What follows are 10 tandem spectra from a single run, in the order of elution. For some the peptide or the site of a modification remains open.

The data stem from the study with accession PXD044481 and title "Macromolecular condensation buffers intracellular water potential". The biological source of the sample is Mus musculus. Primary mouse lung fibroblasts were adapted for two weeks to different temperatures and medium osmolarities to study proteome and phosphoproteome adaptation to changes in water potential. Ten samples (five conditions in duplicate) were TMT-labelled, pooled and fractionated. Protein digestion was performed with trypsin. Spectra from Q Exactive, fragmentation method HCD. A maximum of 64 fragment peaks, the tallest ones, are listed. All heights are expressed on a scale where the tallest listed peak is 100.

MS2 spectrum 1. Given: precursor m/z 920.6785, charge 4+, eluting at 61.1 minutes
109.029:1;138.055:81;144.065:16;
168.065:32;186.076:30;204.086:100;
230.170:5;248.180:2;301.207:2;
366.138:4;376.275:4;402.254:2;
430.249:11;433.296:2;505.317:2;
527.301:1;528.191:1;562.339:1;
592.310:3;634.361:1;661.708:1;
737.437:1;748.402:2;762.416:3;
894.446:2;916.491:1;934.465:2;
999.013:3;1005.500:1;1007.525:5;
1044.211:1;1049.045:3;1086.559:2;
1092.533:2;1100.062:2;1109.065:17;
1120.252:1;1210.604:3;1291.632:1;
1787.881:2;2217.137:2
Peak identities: 138.055 [ox HexNAc fragment]; 144.065 [ox HexNAc fragment]; 168.065 [ox HexNAc-2H2O]; 186.076 [ox HexNAc-H2O]; 204.086 [ox HexNAc]; 230.170 [tag ion]; 301.207 [b1]; 366.138 [ox HexHexNAc]; 376.275 [y1]; 402.254 [a2]; 430.249 [b2]; 505.317 [y2]; 527.301 [b3]; 528.191 [ox Hex2HexNAc]; 634.361 [y3]; 737.437 [b5]; 762.416 [y4]; 934.465 [y6]; 1005.500 [y7]; 1007.525 [Y0++]; 1092.533 [y8]; 1109.065 [Y1++]; 1210.604 [Y2++]; 1291.632 [Y3++]; 2217.137 [Y1]
Putative peptide: [+229.1629]-AEPPLNASAGDQEEK[+229.1629] carrying about 1664 Da of N-glycan of unsettled composition, taking the precursor as the M+2 isotope peak (prob. 90%)
Observed mass: 3678.685 Da

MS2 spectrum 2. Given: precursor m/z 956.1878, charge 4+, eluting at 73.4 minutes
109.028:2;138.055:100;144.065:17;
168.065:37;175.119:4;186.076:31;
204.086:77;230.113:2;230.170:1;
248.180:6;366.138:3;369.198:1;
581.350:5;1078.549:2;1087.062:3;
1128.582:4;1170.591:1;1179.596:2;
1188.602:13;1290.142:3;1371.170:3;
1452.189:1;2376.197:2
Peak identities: none made
Putative peptide: no peptide assigned
Observed mass: 3820.722 Da

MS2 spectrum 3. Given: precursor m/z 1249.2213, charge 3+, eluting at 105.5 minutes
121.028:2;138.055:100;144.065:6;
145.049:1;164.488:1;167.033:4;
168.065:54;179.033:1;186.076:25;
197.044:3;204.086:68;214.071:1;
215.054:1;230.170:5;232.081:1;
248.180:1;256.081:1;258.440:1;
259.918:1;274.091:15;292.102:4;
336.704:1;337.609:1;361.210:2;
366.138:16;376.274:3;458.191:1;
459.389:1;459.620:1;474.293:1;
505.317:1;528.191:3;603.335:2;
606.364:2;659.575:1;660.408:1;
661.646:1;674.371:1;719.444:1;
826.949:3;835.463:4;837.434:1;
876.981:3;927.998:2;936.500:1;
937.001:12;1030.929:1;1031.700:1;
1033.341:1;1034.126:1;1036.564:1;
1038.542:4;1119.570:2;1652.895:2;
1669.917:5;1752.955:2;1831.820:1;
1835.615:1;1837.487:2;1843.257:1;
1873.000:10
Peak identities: 138.055 [ox HexNAc fragment]; 144.065 [ox HexNAc fragment]; 168.065 [ox HexNAc-2H2O]; 186.076 [ox HexNAc-H2O]; 204.086 [ox HexNAc]; 230.170 [tag ion]; 274.091 [ox NeuAc-H2O]; 292.102 [ox NeuAc]; 361.210 [b1]; 366.138 [ox HexHexNAc]; 376.274 [y1]; 474.293 [b2]; 505.317 [y2]; 528.191 [ox Hex2HexNAc]; 603.335 [b3]; 606.364 [y3]; 674.371 [b4]; 719.444 [y4]; 835.463 [Y0++]; 837.434 [b5]; 937.001 [Y1++]; 1038.542 [Y2++]; 1119.570 [Y3++]; 1669.917 [Y0]; 1873.000 [Y1]
Putative peptide: [+229.1629]-MLEAYN[+2075.7299]LTEK[+229.1629] (prob. 90%)
Precursor error: -1.1 ppm; Protein's organism: Mus musculus; Observed mass: 3744.642 Da; Order taken from the database: none

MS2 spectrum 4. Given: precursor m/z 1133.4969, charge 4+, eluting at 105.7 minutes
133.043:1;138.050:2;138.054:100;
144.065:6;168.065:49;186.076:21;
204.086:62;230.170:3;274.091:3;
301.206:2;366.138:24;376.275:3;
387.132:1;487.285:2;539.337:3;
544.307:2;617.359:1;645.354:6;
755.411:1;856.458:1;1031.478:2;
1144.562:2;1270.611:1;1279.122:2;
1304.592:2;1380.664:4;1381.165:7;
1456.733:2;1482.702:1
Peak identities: 133.043 [imm. C(cam)]; 138.054 [ox HexNAc fragment]; 144.065 [ox HexNAc fragment]; 168.065 [ox HexNAc-2H2O]; 186.076 [ox HexNAc-H2O]; 204.086 [ox HexNAc]; 230.170 [tag ion]; 301.206 [b1]; 366.138 [ox HexHexNAc]; 376.275 [y1]; 387.132 [int. PC[+57.0215]E]; 487.285 [b2]; 539.337 [y2]; 544.307 [b3]; 617.359 [a4]; 645.354 [b4]; 755.411 [y4]; 856.458 [y5]; 1031.478 [b7]; 1144.562 [b8]; 1279.122 [Y0++]; 1304.592 [b9]; 1380.664 [Y1++]; 1381.165 [Y1++ 13C]
Putative peptide: [+229.1629]-AWGTPC[+57.0215]ELC[+57.0215]PSVNTSEYK[+229.1629] plus an N-glycan near 1972 Da; its composition is open, taking the precursor as the M+2 isotope peak (prob. 90%)
Observed mass: 4529.958 Da

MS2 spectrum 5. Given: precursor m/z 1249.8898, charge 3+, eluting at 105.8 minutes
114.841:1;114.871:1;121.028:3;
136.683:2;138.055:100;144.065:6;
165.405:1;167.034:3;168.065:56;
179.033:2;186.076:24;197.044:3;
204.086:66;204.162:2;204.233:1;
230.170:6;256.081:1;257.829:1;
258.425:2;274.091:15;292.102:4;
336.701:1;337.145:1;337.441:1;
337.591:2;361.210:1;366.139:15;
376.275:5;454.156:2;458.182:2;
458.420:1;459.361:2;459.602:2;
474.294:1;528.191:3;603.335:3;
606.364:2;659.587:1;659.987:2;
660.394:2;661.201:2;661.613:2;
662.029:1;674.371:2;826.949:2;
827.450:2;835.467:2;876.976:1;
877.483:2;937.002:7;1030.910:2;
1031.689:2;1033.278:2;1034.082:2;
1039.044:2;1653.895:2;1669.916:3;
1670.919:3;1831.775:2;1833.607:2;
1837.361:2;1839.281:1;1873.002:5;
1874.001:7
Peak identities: 138.055 [ox HexNAc fragment]; 144.065 [ox HexNAc fragment]; 168.065 [ox HexNAc-2H2O]; 186.076 [ox HexNAc-H2O]; 204.086 [ox HexNAc]; 230.170 [tag ion]; 274.091 [ox NeuAc-H2O]; 292.102 [ox NeuAc]; 361.210 [b1]; 366.139 [ox HexHexNAc]; 376.275 [y1]; 474.294 [b2]; 528.191 [ox Hex2HexNAc]; 603.335 [b3]; 606.364 [y3]; 674.371 [b4]; 835.467 [Y0++]; 937.002 [Y1++]; 1669.916 [Y0]; 1670.919 [Y0 13C]; 1873.002 [Y1]; 1874.001 [Y1 13C]
Putative peptide: [+229.1629]-MLEAYN[+2075.7299]LTEK[+229.1629] via the M+2 peak (prob. 90%)
Protein's organism: Mus musculus; Observed mass: 3746.648 Da (M+2 peak); Order taken from the database: Y5-L7, T8-E9

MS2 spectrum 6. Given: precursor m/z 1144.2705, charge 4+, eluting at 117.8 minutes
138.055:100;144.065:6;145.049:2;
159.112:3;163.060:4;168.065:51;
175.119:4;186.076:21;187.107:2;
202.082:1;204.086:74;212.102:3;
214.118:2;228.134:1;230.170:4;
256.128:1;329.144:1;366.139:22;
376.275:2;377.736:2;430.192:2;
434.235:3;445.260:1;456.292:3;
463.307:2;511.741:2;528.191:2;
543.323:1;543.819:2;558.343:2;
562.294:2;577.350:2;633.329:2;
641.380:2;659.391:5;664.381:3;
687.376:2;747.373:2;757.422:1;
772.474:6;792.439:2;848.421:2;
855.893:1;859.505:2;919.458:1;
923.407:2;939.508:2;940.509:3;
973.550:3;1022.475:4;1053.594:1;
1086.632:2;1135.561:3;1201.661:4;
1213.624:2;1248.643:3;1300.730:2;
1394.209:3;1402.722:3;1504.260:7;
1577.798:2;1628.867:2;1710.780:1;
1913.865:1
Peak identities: 138.055 [ox HexNAc fragment]; 144.065 [ox HexNAc fragment]; 168.065 [ox HexNAc-2H2O]; 175.119 [y1]; 186.076 [ox HexNAc-H2O]; 204.086 [ox HexNAc]; 214.118 [int. NV]; 230.170 [tag ion]; 256.128 [int. SPA]; 329.144 [int. GSSP]; 366.139 [ox HexHexNAc]; 456.292 [y4]; 528.191 [ox Hex2HexNAc]; 543.323 [y5]; 687.376 [y7]; 923.407 [b7]; 1022.475 [b8]; 1135.561 [b9]; 1248.643 [b10]; 1402.722 [Y0++]; 1504.260 [Y1++]; 1577.798 [b13]
Putative peptide: [+229.1629]-GC[+57.0215]SSSTNVLLTLDNNVVNGSSPAIR, glycosylated (about 1769 Da of glycan, composition uncertain), taking the precursor as the M+1 isotope peak (prob. 90%)
Observed mass: 4573.053 Da

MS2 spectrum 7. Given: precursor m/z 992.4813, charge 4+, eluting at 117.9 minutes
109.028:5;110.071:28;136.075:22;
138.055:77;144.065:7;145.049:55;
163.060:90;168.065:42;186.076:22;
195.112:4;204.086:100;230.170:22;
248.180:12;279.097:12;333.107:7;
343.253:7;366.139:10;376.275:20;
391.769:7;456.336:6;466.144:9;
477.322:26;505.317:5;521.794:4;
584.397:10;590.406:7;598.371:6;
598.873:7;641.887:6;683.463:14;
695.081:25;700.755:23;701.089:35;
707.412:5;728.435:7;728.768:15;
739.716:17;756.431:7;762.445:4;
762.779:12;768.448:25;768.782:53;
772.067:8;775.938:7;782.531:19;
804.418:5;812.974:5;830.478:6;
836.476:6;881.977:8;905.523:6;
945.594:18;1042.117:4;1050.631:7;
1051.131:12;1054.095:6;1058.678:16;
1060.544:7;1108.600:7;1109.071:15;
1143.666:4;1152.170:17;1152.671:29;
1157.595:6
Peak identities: 110.071 [imm. H]; 136.075 [imm. Y]; 138.055 [ox HexNAc fragment]; 144.065 [ox HexNAc fragment]; 168.065 [ox HexNAc-2H2O]; 186.076 [ox HexNAc-H2O]; 204.086 [ox HexNAc]; 230.170 [tag ion]; 343.253 [b1]; 366.139 [ox HexHexNAc]; 376.275 [y1]; 456.336 [b2]; 477.322 [y2]; 521.794 [y7++]; 584.397 [b3]; 590.406 [y3]; 598.371 [b8++]; 598.873 [b8++ 13C]; 641.887 [b9++]; 683.463 [b4]; 700.755 [Y0+++]; 701.089 [Y0+++ 13C]; 768.448 [Y1+++]; 768.782 [Y1+++ 13C]; 782.531 [b5]; 905.523 [y6]; 945.594 [b6]; 1050.631 [Y0++]; 1051.131 [Y0++ 13C]; 1058.678 [b7]; 1152.170 [Y1++]; 1152.671 [Y1++ 13C]
Putative peptide: [+229.1629]-LLQVVYLHSNN[+1864.6342]ITK[+229.1629] via the M+2 peak (prob. 90%)
Protein's organism: Mus musculus; Observed mass: 3965.896 Da (M+2 peak); Order taken from the database: none

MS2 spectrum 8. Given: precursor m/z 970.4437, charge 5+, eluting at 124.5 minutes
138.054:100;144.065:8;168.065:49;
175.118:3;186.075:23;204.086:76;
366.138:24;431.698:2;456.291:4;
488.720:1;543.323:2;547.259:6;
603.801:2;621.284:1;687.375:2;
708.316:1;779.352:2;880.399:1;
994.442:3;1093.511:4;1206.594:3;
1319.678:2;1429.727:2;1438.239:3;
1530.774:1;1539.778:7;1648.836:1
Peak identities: none made
Putative peptide: unknown
Observed mass: 4847.182 Da

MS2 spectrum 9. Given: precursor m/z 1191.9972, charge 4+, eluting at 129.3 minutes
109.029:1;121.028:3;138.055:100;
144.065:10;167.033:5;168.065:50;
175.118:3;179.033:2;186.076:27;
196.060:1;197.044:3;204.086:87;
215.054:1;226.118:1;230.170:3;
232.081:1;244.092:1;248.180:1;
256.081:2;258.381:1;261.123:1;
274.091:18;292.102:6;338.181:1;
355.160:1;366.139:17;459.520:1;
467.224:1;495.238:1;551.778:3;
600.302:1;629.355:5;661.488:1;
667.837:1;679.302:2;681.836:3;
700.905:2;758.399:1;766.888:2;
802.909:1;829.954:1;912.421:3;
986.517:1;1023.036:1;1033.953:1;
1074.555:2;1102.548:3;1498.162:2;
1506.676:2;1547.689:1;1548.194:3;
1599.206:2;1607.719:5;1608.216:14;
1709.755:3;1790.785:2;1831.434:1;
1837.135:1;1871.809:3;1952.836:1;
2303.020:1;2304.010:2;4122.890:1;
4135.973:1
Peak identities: none made
Putative peptide: none found
Observed mass: 4763.960 Da

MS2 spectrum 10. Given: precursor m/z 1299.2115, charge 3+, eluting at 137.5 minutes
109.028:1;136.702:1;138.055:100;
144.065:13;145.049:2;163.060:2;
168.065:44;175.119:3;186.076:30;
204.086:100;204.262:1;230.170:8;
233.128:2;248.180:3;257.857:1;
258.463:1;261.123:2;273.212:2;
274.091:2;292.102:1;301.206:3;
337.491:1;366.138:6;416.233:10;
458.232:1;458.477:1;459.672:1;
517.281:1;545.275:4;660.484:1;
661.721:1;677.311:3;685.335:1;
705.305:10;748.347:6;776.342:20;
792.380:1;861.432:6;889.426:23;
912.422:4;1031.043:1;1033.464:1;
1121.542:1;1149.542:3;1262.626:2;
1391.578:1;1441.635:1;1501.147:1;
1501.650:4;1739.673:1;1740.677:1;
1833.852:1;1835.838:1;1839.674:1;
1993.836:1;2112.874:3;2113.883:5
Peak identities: none made
Putative peptide: no peptide assigned
Observed mass: 3894.613 Da